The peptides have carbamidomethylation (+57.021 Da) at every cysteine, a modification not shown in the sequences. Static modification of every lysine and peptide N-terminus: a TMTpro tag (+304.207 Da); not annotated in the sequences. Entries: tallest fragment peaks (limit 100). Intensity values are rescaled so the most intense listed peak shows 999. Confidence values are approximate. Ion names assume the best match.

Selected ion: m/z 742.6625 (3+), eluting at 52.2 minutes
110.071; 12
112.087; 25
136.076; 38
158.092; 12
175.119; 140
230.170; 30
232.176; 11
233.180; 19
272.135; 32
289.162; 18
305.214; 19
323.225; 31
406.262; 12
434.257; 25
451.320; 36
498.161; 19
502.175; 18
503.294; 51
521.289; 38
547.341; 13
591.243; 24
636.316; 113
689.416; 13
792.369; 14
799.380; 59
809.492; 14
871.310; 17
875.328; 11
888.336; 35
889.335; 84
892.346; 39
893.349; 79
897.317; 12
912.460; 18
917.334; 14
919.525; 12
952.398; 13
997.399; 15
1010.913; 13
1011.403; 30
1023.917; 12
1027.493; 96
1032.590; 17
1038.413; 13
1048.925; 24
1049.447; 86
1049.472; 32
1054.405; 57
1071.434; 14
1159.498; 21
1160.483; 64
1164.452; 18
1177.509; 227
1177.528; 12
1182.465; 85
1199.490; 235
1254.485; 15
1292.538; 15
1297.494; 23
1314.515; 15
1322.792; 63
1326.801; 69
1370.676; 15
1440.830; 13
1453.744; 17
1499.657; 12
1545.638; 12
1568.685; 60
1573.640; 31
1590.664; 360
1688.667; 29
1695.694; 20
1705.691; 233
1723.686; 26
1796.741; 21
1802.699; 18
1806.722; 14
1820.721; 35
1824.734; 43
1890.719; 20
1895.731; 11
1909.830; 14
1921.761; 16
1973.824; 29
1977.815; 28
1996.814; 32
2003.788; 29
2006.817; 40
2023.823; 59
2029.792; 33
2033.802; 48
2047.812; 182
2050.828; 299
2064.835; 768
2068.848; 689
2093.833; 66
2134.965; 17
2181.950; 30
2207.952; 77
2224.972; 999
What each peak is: {"112.087": "imm(R-17)", "136.076": "imm(Y)", "158.092": "y1-17", "175.119": "y1", "272.135": "y2-17", "289.162": "y2", "305.214": "cleaved tag", "406.262": "b1", "503.294": "y4", "521.289": "b2", "636.316": "b3", "792.369": "y6", "799.380": "b4", "912.460": "b5", "952.398": "y7", "1049.447": "y8", "1049.472": "b6", "1177.509": "y9", "1177.528": "b7", "1297.494": "y10-17", "1314.515": "y10", "1573.640": "y12-17", "1590.664": "y12", "1688.667": "y13-17", "1695.694": "a11", "1705.691": "y13", "1723.686": "b11", "1796.741": "a12", "1802.699": "y14-18", "1806.722": "b12-18", "1820.721": "y14", "1824.734": "b12"}
Proposed peptide: TDDYLDQPCCETINR with a sodium ion in place of a proton (+21.982 Da); the site is not settled
Conf.: 0.90
Species: Rattus norvegicus | Neutral mass: 2224.966 Da

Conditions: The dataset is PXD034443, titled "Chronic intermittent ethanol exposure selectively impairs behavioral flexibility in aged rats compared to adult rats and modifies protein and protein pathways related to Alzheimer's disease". The sample analysed here came from Rattus norvegicus. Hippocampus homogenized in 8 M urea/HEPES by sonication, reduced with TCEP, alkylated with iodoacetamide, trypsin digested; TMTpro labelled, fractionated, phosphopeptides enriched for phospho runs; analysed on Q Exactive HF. The sample: material: hippocampus; time: aged (70 weeks old at start); tmt mix: ethanol gavage and water gavage rats; fraction: 4. Enzyme used for proteolysis: trypsin. Note that the instrument was Q Exactive HF.